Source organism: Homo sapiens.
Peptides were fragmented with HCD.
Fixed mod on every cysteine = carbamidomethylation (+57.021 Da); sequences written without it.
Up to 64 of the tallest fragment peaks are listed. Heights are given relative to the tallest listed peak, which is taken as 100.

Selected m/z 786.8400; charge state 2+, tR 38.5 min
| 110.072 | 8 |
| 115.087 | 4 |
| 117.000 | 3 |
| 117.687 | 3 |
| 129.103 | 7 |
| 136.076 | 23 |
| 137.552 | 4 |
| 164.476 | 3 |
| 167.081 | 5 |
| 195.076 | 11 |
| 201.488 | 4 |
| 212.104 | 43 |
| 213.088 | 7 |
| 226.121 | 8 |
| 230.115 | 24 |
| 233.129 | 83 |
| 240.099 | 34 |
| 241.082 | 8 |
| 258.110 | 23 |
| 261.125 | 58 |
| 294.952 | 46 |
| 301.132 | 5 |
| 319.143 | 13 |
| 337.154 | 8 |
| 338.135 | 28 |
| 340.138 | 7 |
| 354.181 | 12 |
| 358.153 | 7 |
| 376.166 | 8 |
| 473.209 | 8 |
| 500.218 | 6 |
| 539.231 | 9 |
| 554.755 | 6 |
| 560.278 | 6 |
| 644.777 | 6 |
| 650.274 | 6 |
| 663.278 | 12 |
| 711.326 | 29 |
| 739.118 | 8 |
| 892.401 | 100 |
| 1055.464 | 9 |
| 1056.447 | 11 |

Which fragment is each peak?
y2 +HY 319.143, y3 +G 376.166, y4 +Y 539.231, y7 +PQQ 892.401, y8 +Y 1055.464, b2 +QE 258.110, y2-18 301.132, y3-18 358.153, b2-18 240.099, b2-17 241.082, b3-18 337.154, b3-17 338.135, b4-18 500.218, b5-18 663.278, a2 230.115, internal-PQ 226.121, internal-PY-28 233.129, internal-PY 261.125, internal-PQQ 354.181, internal-PQQYGH 711.326, Imm-H 110.072, Imm-Y 136.076

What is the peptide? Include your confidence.
QEPYYPQQYGHY
ID confidence: 99%

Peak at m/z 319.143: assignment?
The ion y2 gives the peak at m/z 319.143; it corresponds to the last 2 residues (HY), charge 1+.

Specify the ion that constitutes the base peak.
The peak at m/z 892.401 is the ion y7, which here means the last 7 residues (PQQYGHY), charge 1+.

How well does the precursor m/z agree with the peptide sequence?
Computed m/z 786.8413, giving -1.7 ppm error.